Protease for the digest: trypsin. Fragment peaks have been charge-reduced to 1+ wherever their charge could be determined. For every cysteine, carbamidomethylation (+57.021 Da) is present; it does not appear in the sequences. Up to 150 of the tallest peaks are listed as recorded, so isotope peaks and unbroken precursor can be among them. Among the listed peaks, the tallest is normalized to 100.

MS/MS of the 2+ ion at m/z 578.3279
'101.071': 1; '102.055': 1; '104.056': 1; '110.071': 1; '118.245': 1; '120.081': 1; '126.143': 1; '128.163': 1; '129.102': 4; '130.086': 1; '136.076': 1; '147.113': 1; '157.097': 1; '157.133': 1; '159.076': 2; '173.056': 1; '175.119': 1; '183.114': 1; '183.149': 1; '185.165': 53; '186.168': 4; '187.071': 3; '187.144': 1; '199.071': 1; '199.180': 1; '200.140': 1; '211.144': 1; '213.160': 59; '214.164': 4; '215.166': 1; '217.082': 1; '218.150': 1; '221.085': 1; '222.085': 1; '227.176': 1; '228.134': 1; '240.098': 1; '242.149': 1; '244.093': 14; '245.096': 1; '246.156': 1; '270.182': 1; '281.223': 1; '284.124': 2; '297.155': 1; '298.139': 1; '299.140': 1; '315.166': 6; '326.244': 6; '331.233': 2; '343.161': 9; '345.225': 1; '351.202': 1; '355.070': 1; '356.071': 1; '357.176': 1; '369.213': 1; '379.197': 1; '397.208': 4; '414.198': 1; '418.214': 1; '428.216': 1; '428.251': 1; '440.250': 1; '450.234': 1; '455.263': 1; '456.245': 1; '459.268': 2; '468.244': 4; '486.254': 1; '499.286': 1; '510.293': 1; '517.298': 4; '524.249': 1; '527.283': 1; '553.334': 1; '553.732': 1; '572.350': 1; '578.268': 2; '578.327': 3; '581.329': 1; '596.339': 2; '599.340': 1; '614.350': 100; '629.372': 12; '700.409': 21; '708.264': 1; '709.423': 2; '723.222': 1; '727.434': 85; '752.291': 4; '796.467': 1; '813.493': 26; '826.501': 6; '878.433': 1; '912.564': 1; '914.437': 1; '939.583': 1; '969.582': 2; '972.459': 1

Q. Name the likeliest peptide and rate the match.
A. DAGVIAGLNVAR - very high, 99%

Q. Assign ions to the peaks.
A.
- 159.076: a2
- 175.119: y1
- 187.071: b2
- 228.134: internal-AGV
- 242.149: internal-IAG
- 244.093: b3
- 245.096: b3 13C
- 246.156: y2
- 270.182: internal-GVI
- 315.166: a4
- 343.161: b4
- 345.225: y3
- 428.251: a5
- 456.245: b5
- 459.268: y4
- 499.286: a6
- 527.283: b6
- 572.350: y5
- 578.327: p^2+
- 629.372: y6
- 700.409: y7
- 796.467: y8-NH3
- 813.493: y8
- 912.564: y9
- 969.582: y10

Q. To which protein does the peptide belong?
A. Luminal-binding protein 4 (BIP4, Q03684, Nicotiana tabacum), residues 194 to 205; it is shared, with other genes numbering 10.

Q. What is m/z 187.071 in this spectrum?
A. mz=187.071; ion=b2; description=the first 2 residues (DA), charge 1+